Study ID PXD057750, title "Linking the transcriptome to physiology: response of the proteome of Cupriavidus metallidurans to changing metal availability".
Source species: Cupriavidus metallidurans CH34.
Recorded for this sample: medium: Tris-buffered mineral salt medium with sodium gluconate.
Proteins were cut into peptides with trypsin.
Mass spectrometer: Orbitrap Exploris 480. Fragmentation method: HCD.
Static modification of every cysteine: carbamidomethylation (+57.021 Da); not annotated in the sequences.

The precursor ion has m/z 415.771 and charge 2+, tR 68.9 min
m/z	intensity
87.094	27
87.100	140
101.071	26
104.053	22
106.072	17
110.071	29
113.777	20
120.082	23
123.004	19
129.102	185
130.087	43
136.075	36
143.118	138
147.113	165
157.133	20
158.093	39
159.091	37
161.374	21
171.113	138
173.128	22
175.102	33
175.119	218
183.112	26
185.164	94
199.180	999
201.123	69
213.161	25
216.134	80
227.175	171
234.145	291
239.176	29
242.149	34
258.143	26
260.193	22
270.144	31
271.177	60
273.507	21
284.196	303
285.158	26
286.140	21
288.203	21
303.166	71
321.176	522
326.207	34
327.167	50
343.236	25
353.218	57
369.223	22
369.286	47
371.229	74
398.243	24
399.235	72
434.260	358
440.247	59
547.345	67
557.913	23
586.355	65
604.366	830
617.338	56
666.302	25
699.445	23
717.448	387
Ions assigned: {"y1-H2O+": 129.102, "y1-NH3+": 130.087, "internal-LG-CO": 143.118, "y1+": 147.113, "internal-LG": 171.113, "internal-LS-CO": 173.128, "internal-LS-H2O": 183.112, "a2+": 199.180, "internal-LS": 201.123, "y2-H2O+": 216.134, "b2+": 227.175, "y2+": 234.145, "b3+": 284.196, "y3-H2O+": 303.166, "y3+": 321.176, "internal-GILS": 371.229, "y4+": 434.260, "y5+": 547.345, "y6-H2O+": 586.355, "y6+": 604.366, "y7-H2O+": 699.445, "y7+": 717.448}
Possible identities:
1) ILGILSSK | secure, 99%
PTMs: none
Chemical formula: C38H71N9O11
Monoisotopic mass: 829.5273 Da
Intensity explained: 76%
Bond coverage: 7 of 7
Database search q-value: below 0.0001
Protein match: Septum site-determining protein MinD (minD, Q1LSF6)
Precursor neutral mass: 829.527 Da
Residues whose order the peaks leave open: none